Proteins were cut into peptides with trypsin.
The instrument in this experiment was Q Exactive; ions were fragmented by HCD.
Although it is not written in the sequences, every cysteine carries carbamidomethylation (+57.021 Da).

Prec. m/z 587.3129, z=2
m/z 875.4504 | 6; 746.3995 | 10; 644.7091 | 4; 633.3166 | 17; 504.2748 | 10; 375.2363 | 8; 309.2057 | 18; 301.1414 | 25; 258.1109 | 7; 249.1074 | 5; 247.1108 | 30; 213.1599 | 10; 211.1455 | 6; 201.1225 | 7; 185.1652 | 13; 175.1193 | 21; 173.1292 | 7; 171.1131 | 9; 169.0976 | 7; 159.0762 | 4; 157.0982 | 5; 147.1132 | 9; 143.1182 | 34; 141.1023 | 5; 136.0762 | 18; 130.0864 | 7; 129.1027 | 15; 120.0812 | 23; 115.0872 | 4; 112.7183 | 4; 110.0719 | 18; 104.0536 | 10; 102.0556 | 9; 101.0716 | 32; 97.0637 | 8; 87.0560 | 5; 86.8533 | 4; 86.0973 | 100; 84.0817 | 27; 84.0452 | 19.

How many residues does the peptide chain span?
Length: 10 residues.

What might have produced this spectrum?
GLQEIEESLR
ID confidence: very strong, 99%

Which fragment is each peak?
86.0973 -> Imm-L/I | 143.1182 -> a2 | 101.0716 -> Imm-Q | 175.1193 -> y1 | 84.0452 -> Imm-E-18 | 633.3166 -> y5 | 504.2748 -> y4 | 746.3995 -> y6 | 171.1131 -> b2 | 102.0556 -> Imm-E | 375.2363 -> y3 | 875.4504 -> y7

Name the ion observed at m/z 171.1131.
What appears at m/z 171.1131 is b2, namely the first 2 residues (GL), charge 1+.

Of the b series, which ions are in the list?
b2.